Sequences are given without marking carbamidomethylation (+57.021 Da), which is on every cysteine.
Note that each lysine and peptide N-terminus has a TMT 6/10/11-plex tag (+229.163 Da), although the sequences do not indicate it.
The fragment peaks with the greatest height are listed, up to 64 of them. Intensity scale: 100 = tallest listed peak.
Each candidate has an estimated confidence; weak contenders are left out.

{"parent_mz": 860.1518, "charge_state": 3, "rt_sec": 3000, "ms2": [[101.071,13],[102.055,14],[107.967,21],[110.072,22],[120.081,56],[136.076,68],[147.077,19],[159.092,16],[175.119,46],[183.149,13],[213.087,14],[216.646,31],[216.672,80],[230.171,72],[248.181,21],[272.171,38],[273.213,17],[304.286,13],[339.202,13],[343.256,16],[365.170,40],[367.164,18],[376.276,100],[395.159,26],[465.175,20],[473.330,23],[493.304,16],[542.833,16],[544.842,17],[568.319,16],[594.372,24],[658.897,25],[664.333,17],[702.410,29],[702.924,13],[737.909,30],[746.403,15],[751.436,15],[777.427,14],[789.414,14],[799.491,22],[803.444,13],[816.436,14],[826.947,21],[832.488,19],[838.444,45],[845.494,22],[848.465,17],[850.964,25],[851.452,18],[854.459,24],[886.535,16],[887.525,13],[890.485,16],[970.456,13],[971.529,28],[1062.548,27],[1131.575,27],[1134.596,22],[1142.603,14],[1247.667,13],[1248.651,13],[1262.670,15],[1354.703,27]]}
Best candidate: KVETATVESIGDLLSSSIDR
Confidence in the match: fairly high
Other contenders: none
PTMs: only the fixed ones | Chemical formula: C105[13C]8H194N26[15N]2O39 | Intensity explained: 21% | Bonds covered: 8 of 19 | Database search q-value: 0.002 | Precursor neutral mass: 2577.434 Da | Order not shown by the fragments: K1-T6, G11-D12, S15-D19
Peak annotations: y1 +R at 175.12 | y6 at 664.33 | y8 +LL at 890.49 | y10 +GD at 1062.55 | y12 +SI at 1262.67 | b6^2+ at 544.84 | b7^2+ +V at 594.37 | b8^2+ +E at 658.90 | b9^2+ +S at 702.41 | precursor-NH3^3+ at 854.46 | immonium E at 102.06 | intact tag at 230.17

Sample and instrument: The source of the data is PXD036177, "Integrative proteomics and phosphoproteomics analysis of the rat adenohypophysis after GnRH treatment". The sample material stems from Rattus norvegicus. Digestion protease: trypsin. Tandem mass spectra were obtained on Q Exactive HF by means of HCD fragmentation.